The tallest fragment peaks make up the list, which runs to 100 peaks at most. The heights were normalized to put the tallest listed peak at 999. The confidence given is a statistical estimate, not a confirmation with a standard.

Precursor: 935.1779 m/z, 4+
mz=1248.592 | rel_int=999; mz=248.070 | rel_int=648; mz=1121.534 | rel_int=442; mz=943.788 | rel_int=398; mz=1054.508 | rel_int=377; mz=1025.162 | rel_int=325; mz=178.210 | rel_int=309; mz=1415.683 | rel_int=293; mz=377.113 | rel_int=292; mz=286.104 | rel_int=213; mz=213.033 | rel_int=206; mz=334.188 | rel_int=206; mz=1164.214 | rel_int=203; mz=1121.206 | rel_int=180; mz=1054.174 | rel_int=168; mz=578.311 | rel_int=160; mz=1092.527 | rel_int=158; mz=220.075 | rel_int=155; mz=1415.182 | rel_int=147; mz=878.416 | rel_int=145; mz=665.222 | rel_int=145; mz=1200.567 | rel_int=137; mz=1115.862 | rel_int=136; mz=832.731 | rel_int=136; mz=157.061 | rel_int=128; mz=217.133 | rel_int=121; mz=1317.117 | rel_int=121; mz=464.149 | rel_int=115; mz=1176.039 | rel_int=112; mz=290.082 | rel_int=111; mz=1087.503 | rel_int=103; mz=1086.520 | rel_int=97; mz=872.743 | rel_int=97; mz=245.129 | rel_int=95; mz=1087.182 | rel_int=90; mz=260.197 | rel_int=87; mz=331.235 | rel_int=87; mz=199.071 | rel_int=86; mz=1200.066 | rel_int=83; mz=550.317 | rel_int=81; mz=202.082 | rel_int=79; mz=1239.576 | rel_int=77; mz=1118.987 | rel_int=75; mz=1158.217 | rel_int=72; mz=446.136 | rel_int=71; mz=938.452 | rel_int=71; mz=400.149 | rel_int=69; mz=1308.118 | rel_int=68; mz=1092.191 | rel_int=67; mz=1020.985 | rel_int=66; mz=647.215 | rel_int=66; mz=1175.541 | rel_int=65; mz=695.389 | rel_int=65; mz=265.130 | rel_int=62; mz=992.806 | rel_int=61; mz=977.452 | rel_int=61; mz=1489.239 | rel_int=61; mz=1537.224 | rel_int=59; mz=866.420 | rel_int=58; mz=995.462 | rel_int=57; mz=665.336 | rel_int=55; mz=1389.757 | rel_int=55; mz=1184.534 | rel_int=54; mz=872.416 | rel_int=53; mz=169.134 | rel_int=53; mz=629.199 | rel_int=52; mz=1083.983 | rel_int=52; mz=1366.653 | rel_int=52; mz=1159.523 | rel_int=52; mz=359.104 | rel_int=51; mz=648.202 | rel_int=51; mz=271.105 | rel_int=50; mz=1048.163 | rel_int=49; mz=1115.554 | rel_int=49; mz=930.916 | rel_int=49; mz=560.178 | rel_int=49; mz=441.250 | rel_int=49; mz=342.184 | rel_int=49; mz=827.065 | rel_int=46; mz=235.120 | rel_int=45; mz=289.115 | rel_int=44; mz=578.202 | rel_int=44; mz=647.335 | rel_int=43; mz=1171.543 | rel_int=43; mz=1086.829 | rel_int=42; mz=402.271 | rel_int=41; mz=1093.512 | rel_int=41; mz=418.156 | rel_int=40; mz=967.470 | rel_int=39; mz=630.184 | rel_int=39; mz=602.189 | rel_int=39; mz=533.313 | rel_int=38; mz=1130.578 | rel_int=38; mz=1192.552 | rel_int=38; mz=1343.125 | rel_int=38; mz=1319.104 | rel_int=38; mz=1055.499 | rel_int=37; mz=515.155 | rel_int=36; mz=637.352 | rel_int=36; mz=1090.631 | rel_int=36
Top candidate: SC[Carbamidomethyl]ESNSPFPVHPGTAEC[Carbamidomethyl]C[Carbamidomethyl]TTEGLERKLC[Carbamidomethyl]MAALK [almost certain]
Molecular formula: C154H249N45O53S5 | Monoisotopic mass: 3736.6776 Da | Intensity explained: 70% | Bond coverage: 19 of 32 | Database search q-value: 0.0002 | From protein: Vitamin D-binding protein (GC, F6WR51) | Organism: Macaca mulatta | Neutral mass: 3736.682 Da | Residues whose order the peaks leave open: S1-C2, T14-E16, C17-E21, G22-E24, R25-C28, L32-K33
Peak annotations: y2 = 260.197, y3 = 331.235, y4 = 402.271, y5 = 533.313, y9 = 1090.631, y12 = 1389.757, y12 2+ = 695.389, y17 2+ = 1020.985, y20 2+ = 1171.543, y21 2+ = 1200.066, y22 2+ = 1248.592, y22 3+ = 832.731, y23 2+ = 1317.117, y23 3+ = 878.416, y24 2+ = 1366.653, y25 2+ = 1415.182, y25 3+ = 943.788, y26 3+ = 992.806, y27 2+ = 1537.224, y27 3+ = 1025.162, y28 3+ = 1054.174, y29 3+ = 1092.191, y30 3+ = 1121.206, y31 3+ = 1164.214, b2 = 248.070, b3 = 377.113, b4 = 464.149, b6 = 665.222, y22-H2O 2+ = 1239.576, y23-H2O 2+ = 1308.118, b3-H2O = 359.104, b4-H2O = 446.136, b5-H2O = 560.178, b6-H2O = 647.215, b6-NH3 = 648.202, a2 = 220.075, parent-NH3 4+ = 930.916, int. SN = 202.082, int. PF-CO = 217.133, int. HP = 235.120, int. PF = 245.129, int. SNS-H2O = 271.105, int. SNS = 289.115, int. C[Carbamidomethyl]E = 290.082, int. PVH = 334.188, int. PFP = 342.184, int. ESNS = 418.156, int. PFPV = 441.250, int. PFPVH = 578.311, y28 3+ M+1 = 1054.508, y29 3+ M+1 = 1092.527, y30 3+ M+1 = 1121.534, y21 2+ M+1 = 1200.567, y25 2+ M+1 = 1415.683

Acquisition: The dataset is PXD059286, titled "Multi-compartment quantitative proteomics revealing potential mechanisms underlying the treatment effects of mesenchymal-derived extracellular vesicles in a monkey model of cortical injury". Sample organism: Macaca mulatta. Conditions of this sample: material: depleted plasma; health: cortical injury of primary motor cortex; time: 14 days after injury (before second infusion). Digestion: trypsin. Peptides were fragmented with HCD and the spectra were recorded on Orbitrap Fusion Lumos.